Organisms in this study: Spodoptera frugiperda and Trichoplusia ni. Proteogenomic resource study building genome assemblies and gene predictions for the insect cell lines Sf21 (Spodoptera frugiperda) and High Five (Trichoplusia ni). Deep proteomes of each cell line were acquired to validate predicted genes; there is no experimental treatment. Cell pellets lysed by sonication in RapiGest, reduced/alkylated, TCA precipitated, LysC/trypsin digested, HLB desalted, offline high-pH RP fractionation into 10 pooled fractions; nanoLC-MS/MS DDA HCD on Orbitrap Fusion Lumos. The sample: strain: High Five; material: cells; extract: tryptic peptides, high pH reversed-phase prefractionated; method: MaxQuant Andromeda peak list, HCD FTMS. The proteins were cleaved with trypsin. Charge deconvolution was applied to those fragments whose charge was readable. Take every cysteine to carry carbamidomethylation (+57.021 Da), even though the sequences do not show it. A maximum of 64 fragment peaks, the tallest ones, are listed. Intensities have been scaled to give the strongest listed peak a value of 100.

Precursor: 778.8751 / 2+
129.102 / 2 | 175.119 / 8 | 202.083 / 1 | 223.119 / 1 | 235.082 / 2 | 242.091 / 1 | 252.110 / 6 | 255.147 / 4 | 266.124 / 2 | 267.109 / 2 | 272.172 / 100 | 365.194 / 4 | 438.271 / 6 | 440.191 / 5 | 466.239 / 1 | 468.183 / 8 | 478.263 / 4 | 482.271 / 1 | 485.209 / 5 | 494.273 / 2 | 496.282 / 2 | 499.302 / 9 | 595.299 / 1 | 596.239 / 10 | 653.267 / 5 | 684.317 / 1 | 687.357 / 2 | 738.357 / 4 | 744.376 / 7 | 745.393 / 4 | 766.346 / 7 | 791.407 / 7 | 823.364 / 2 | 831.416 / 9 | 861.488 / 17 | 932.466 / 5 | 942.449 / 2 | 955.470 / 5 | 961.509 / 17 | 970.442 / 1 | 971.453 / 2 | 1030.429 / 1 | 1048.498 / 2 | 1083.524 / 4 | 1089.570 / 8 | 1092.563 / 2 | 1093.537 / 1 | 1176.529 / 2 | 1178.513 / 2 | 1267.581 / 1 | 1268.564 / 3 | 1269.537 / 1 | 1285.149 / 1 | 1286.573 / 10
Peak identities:
272.172: y2
961.509: y9
596.239: b5
1089.570: y10
468.183: b4
175.119: y1
766.346: b7
791.407: y7
653.267: b6
440.191: a4
255.147: y2-NH3
1083.524: b10
738.357: a7
1268.564: b12-NH3
266.124: internal HQ
267.109: internal EH
942.449: a9
823.364: b8
1267.581: b12-H2O
970.442: b9
202.083: b2
Top hit: SNEHQGIGFLSDPR
Est. probability: 99%
Close rivals: none
Modified residues: none; Chemical formula: C66H101N21O23; Cleavages seen: 10 of 13; Residues the ladder does not order: S1-N2, E3-H4, S11-D12